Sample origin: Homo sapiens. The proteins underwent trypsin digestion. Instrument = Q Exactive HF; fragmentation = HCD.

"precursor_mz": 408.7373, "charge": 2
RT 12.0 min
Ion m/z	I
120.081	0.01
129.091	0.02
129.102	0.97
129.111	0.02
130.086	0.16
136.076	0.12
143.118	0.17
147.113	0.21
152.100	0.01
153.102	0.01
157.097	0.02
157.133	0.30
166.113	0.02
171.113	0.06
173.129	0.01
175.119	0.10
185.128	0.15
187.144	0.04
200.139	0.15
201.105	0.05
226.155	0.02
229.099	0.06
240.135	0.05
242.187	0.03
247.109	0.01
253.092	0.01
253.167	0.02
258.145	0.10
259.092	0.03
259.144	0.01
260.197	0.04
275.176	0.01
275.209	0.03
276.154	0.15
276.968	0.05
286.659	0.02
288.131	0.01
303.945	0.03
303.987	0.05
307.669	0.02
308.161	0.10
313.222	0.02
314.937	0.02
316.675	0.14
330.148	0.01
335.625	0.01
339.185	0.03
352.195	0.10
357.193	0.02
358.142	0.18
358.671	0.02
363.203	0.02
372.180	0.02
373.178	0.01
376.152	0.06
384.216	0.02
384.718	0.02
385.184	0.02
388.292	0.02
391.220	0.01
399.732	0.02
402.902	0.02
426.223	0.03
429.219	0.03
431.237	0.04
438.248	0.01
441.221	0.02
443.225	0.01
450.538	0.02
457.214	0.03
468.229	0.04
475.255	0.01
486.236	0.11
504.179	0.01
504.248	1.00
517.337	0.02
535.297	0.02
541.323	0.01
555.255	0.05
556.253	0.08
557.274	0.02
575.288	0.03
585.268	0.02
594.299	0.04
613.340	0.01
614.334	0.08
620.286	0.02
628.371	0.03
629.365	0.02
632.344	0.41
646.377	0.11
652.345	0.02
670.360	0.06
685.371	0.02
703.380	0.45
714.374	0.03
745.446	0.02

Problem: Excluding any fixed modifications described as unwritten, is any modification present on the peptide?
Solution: No, none.

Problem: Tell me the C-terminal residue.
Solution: Lysine (K)

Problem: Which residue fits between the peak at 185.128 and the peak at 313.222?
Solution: Spacing 128.094 -> lysine (K), residue mass 128.095.

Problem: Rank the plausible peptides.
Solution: LAKPMEK - high, 95%

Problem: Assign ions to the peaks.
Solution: y(1) (147.11); y(2) (276.15); y(4) (504.25); y(5) (632.34); y(5)^2 (316.68); y(6) (703.38); y(6)^2 (352.20); b(2) (185.13); b(3) (313.22); b(6) (670.36); y(1)-H2O (129.10); y(1)-NH3 (130.09); y(2)-H2O (258.15); y(4)-H2O (486.24); y(5)-H2O (614.33); y(5)-H2O^2 (307.67); y(5)-NH3^2 (308.16); y(6)-H2O (685.37); b(6)-H2O (652.35); a(2) (157.13); prec-H2O^2 (399.73); internal-AK (200.14); internal-PM-CO (201.11); internal-KP (226.16); internal-PM (229.10); internal-KPM (357.19); internal-PME (358.14)

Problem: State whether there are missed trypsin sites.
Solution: Zero.

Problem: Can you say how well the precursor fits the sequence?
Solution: Error +3.1 ppm vs. calculated m/z 408.7360.

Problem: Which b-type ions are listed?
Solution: b2, b3 and b6.

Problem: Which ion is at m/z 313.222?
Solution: m/z 313.222 is assigned as b(3), that is, the first 3 residues (LAK), charge 1+.